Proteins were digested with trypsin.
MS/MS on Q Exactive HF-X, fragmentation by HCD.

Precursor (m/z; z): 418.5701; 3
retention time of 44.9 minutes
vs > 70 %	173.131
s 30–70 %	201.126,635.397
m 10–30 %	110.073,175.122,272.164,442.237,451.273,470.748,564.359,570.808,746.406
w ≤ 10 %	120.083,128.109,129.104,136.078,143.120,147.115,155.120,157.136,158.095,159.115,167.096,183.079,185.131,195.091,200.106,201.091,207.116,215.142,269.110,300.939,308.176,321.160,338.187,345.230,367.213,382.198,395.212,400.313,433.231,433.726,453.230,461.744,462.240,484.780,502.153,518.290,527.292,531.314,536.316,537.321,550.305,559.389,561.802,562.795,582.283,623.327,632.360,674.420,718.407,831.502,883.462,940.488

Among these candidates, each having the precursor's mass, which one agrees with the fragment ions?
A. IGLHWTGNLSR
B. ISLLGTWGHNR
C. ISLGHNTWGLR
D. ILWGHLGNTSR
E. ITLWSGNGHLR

C

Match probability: 99%
Assignments: 175.122 y(1)+ +R, 345.230 y(3)+ +GL, 531.314 y(4)+ +W, 632.360 y(5)+ +T, 746.406 y(6)+ +N, 883.462 y(7)+ +H, 442.237 y(7)++, 940.488 y(8)+ +G, 470.748 y(8)++, 527.292 y(9)++ +L, 570.808 y(10)++ +S, 201.126 b(2)+ +IS, 158.095 y(1)-NH3+, 433.231 y(7)-H2O++, 433.726 y(7)-NH3++, 461.744 y(8)-H2O++, 518.290 y(9)-H2O++, 561.802 y(10)-H2O++, 173.131 a(2)+, 167.096 internal GH-CO, 195.091 internal GH, 308.176 internal LGH, 395.212 internal SLGH, 110.073 H immonium